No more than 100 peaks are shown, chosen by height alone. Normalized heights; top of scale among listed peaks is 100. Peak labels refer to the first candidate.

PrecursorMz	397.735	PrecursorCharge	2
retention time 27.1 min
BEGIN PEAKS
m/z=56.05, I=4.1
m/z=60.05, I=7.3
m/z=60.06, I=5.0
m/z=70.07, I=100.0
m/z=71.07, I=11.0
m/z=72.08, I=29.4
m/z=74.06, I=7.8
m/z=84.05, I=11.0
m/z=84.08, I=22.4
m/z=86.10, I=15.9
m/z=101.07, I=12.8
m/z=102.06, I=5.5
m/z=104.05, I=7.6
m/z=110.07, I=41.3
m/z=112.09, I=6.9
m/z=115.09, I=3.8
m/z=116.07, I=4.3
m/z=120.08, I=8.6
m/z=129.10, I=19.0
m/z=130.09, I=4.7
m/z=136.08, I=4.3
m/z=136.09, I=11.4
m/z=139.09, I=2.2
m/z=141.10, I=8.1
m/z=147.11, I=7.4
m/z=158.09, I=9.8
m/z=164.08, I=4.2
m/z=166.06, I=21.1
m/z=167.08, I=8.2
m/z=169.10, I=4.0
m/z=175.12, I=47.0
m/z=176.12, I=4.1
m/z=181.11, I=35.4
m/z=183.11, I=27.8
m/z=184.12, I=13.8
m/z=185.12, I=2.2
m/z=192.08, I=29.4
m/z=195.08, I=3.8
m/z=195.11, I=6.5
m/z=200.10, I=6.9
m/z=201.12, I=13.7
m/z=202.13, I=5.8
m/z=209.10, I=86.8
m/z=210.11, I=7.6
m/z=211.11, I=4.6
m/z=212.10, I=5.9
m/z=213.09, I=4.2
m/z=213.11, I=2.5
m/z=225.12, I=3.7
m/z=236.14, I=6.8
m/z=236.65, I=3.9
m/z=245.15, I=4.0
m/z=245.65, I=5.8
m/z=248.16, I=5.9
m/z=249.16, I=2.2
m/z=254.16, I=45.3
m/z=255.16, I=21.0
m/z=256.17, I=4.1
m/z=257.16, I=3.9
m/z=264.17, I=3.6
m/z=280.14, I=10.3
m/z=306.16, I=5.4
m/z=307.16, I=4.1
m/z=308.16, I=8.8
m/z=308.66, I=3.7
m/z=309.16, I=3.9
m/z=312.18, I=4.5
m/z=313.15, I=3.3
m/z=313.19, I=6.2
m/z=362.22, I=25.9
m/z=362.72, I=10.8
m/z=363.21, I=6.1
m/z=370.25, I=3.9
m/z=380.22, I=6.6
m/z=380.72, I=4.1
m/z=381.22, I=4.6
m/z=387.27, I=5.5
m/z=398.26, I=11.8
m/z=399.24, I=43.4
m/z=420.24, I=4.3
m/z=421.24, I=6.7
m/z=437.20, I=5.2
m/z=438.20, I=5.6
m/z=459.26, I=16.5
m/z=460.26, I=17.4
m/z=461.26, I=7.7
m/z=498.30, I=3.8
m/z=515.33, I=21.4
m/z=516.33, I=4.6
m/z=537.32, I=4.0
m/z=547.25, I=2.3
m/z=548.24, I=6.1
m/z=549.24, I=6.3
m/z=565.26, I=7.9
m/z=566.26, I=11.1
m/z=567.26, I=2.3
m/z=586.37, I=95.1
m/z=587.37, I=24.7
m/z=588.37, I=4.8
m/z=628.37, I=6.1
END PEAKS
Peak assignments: 175.12 -> y1 +R, 387.27 -> y3 +LV, 515.33 -> y4 +Q, 586.37 -> y5 +A, 362.22 -> y6++ +H, 209.10 -> b2 +AH, 280.14 -> b3 +A, 158.09 -> y1-NH3, 257.16 -> y2-NH3, 370.25 -> y3-NH3, 498.30 -> y4-NH3, 181.11 -> a2, 200.10 -> internal-AQ, 313.19 -> internal-AQL, 72.08 -> imm V, 84.05 -> imm Q-NH3, 86.10 -> imm L/I, 101.07 -> imm Q, 110.07 -> imm H, 112.09 -> imm R-NH3, 176.12 -> y1 13C, 210.11 -> b2 13C, 362.72 -> y6++ 13C, 516.33 -> y4 13C, 587.37 -> y5 13C, 588.37 -> y5 13C2
What it could be:
* AHAQLVR | confident
Mods: none
Elemental formula: C34H59N13O9
Monoisotopic mass: 793.4559 Da
Share of listed intensity explained: 42%
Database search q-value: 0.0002
Residues whose order the peaks leave open: L5-V6

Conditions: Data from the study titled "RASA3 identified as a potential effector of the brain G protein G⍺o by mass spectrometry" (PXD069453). Derived from Mus musculus. Recorded for this sample: material: whole brain lysate immunoprecipitate; treatment: anti-Gαo IP, GDP; dose: 100 µM nucleotide; extract: gel plug in-gel tryptic digest. For digestion, trypsin was used. Spectra were acquired on Q Exactive Plus.